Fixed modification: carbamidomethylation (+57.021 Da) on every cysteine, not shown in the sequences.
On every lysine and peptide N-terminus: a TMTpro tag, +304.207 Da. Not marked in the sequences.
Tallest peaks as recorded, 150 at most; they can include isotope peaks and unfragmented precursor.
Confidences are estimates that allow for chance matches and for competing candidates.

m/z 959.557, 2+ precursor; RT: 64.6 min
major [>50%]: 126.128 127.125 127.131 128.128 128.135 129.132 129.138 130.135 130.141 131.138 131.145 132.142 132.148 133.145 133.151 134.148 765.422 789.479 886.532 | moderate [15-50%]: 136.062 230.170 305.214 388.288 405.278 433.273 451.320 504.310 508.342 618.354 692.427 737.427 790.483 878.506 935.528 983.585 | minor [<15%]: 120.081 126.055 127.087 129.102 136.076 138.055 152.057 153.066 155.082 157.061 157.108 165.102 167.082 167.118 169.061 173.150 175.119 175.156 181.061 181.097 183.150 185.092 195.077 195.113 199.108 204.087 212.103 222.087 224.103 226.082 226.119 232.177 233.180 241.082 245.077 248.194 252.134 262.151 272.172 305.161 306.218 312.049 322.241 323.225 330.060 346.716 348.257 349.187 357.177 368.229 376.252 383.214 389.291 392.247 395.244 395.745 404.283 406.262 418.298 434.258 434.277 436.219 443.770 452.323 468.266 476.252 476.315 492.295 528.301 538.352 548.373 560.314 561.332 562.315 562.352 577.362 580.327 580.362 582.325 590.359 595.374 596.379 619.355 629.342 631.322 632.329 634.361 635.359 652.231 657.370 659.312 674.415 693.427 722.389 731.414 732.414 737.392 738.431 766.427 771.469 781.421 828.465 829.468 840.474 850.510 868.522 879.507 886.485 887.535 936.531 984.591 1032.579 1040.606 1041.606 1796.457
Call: QAGGFLGPPPPSGK
Confidence: very strong
Modified residues: only the fixed ones | Calculated monoisotopic mass: 1917.0969 Da | Bonds covered: 13 of 13 | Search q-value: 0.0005 | Protein's organism: Mus musculus | Neutral mass: 1917.099 Da | Order taken from the database: none
Fragment ions:
ion	m/z
y1	451.320
y2	508.342
y3	595.374
y4	692.427
y5	789.479
y6	886.532
y7	983.585
y7++	492.295
y8	1040.606
b1	433.273
b2	504.310
b3	561.332
b4	618.354
b5	765.422
b6	878.506
b7	935.528
b8	1032.579
y3-H2O	577.362
y4-H2O	674.415
y5-H2O	771.469
y6-H2O	868.522
a1	405.278
a2	476.315
a4	590.359
a5	737.427
a6	850.510
GP-CO internal	127.087
GP internal	155.082
PS-H2O internal	167.082
PP-CO internal	167.118
PS internal	185.092
PP internal	195.113
GPP internal	252.134
GPPP internal	349.187
PPPSG internal	436.219
PPPPS internal	476.252
imm(F)	120.081
tag ion	305.214
reporter	126.128
reporter	127.125
reporter	127.131
reporter	128.128
reporter	128.135
reporter	129.132
reporter	129.138
reporter	130.135
reporter	130.141
reporter	131.138
reporter	131.145
reporter	132.142
reporter	132.148
reporter	133.145
reporter	133.151
reporter	134.148
tag ion isotope	306.218
b1 isotope	434.277
y1 isotope	452.323
y3 isotope	596.379
b4 isotope	619.355
y4 isotope	693.427
a5 isotope	738.431
b5 isotope	766.427
y5 isotope	790.483
b6 isotope	879.507
y6 isotope	887.535
b7 isotope	936.531
y7 isotope	984.591
y8 isotope	1041.606

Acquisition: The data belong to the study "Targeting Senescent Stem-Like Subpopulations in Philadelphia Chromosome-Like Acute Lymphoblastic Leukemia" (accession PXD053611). Sample species: Mus musculus. Recorded for this sample: run type: fraction series; material: leukemia cells from xenograft; health: CRLF2-rearranged Ph-like B-cell acute lymphoblastic leukemia; treatment: ruxolitinib in vivo; extract: TiO2 phosphopeptide enrichment; mixed channels: ruxolitinib 0, 3, 7, 28, 56 days in two xenograft models; fraction: 7. Peptides were generated by digestion with trypsin. Instrument: Q Exactive HF; fragmentation: HCD.